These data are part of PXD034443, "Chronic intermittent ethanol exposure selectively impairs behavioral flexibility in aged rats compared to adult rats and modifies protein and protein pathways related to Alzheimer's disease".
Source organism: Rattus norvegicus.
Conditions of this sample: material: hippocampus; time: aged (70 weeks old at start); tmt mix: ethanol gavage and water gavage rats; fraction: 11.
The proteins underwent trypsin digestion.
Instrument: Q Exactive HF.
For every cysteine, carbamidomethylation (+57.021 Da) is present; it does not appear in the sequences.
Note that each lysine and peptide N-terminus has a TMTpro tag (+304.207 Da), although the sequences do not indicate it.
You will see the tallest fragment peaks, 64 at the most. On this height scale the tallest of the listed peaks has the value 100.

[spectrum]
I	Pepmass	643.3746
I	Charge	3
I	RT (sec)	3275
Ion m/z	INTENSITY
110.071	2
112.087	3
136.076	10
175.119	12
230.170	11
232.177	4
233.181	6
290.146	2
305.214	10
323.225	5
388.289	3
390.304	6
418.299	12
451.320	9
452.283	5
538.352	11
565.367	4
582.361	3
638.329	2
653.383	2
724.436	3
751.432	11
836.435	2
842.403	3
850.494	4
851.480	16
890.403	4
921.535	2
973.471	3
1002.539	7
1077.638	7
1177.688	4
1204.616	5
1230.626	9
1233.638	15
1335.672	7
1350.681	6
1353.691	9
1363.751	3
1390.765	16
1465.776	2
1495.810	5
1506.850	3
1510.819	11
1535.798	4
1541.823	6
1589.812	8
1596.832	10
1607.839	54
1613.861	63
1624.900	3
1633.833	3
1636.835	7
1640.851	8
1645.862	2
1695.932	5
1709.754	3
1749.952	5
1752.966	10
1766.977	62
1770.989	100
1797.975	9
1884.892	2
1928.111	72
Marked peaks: y1 at 451.320, y2 at 538.352, y3 at 653.383, y5 at 851.480, y8 at 1177.688, y10 at 1363.751, y11 at 1510.819, b1 at 418.299, b2 at 565.367, b4 at 751.432, b5 at 850.494, b6 at 921.535, b7 at 1077.638, b10 at 1390.765, a1 at 390.304, precursor at 1928.111, R-NH3 immonium at 112.087, intact tag at 305.214
Hits:
* IFGEVARPTDSK [near certain]
Modified residues: only the fixed ones; Elemental formula: C74[13C]14H144N18[15N]4O25; Theoretical neutral mass: 1927.1024 Da; Precursor error: -0.2 ppm; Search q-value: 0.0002; Source protein: Small ribosomal subunit protein mS33 (Mrps33, Q0ZFS4); Organism: Rattus norvegicus; Order not shown by the fragments: G3-E4, P8-T9